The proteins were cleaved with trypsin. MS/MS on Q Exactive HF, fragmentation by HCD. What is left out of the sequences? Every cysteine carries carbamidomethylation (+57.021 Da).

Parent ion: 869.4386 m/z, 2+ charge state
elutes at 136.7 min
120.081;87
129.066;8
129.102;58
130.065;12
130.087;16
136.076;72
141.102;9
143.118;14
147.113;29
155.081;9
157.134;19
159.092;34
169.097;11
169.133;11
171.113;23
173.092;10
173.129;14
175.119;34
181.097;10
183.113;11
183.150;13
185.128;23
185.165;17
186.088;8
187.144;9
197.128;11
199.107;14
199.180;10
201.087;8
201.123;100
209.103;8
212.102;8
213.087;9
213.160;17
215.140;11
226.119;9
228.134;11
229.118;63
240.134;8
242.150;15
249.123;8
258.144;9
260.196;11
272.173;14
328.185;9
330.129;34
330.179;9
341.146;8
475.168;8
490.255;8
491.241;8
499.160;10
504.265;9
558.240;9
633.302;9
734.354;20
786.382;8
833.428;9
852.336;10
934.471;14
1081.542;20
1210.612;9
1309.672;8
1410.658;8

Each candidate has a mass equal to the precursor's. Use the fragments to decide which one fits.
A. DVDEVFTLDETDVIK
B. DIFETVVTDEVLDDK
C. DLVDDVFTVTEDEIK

C
Counting the matched b and y ions gives 4 for A, 3 for B and 12 for C.

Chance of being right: 99%
What each peak is:
120.081  imm(F)
129.102  y1-H2O
130.087  y1-NH3
147.113  y1
201.123  a2
229.118  b2
260.196  y2
328.185  b3
330.129  int VDD
475.168  int TEDE
504.265  y4
558.240  b5
633.302  y5
734.354  y6
833.428  y7
934.471  y8
1081.542  y9
1410.658  y12